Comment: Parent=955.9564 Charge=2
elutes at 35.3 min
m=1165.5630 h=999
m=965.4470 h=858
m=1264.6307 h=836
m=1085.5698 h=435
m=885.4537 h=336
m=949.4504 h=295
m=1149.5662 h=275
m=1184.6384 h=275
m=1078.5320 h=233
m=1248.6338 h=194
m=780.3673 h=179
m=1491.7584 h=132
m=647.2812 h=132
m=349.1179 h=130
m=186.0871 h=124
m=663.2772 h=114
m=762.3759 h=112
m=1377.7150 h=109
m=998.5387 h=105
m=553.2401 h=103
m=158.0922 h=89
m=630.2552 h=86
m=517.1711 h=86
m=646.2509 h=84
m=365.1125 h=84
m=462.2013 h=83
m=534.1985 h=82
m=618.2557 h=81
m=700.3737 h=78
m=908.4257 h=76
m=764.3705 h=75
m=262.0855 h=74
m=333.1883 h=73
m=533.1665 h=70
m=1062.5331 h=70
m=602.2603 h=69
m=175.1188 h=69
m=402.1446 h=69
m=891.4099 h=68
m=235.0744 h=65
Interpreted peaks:
mz,ion
175.12,y1 +R
333.19,y3 +GT
553.24,y5 +GM[Dioxidation]
780.37,y8 +GGL
908.43,y9 +Q
965.45,y10 +G
1078.53,y11 +I
1165.56,y12 +S
1264.63,y13 +V
1377.72,y14 +I
1491.76,y15 +N
186.09,b2 +NA
534.20,b5 +SM[Oxidation]N
647.28,b6 +I
402.14,b4-H2O
517.17,b5-NH3
630.26,b6-NH3
158.09,a2
235.07,internal SM[Oxidation]
262.09,internal M[Oxidation]N
349.12,internal SM[Oxidation]N
462.20,internal SM[Oxidation]NI
Top hit: NASM[Oxidation]NIVSIGQGGLGM[Dioxidation]GTR
Conf.: 90%
Mods: oxidation on M4 and dioxidation on M16 | Error: -0.2 ppm | Share of listed intensity explained: 62%

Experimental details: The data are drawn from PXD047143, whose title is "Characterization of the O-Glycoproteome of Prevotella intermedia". The sample originates from Prevotella intermedia ATCC 25611 = DSM 20706. Sample details: strain: ATCC 25611. The protein sample was treated with trypsin for digestion. MS/MS acquired on Orbitrap Fusion Lumos.